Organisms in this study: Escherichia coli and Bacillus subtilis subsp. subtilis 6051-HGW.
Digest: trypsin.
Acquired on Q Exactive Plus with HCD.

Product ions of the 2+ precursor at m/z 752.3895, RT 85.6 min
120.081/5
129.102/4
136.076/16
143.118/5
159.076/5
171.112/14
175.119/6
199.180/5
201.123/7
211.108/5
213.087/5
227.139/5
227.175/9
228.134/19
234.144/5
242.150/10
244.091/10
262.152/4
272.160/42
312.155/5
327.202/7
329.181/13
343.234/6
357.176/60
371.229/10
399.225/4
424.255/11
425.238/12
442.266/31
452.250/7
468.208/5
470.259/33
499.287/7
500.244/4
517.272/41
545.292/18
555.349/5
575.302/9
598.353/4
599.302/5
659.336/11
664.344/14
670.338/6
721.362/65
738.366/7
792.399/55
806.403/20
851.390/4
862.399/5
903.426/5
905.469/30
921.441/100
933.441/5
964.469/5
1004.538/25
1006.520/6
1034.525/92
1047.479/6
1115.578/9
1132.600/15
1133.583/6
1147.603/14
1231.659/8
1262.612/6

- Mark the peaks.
  y1 175.119, y2 262.152, y5 517.272, y6 664.344, y7 721.362, y8 792.399, y9 921.441, y10 1034.525, y11 1147.603, b2 171.112, b3 242.150, b4 357.176, b5 470.259, y5-NH3 500.244, y9-H2O 903.426, b5-H2O 452.250, a2 143.118, a4 329.181, a5 442.266, AS internal 159.076, II-CO internal 199.180, II internal 227.175, GAD internal 244.091, Imm-F 120.081

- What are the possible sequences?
  LGADIIEAGFPASSR
ID confidence: highly likely, 90%

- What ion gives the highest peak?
  Ion y9 is the peak at m/z 921.441: the last 9 residues (EAGFPASSR), charge 1+.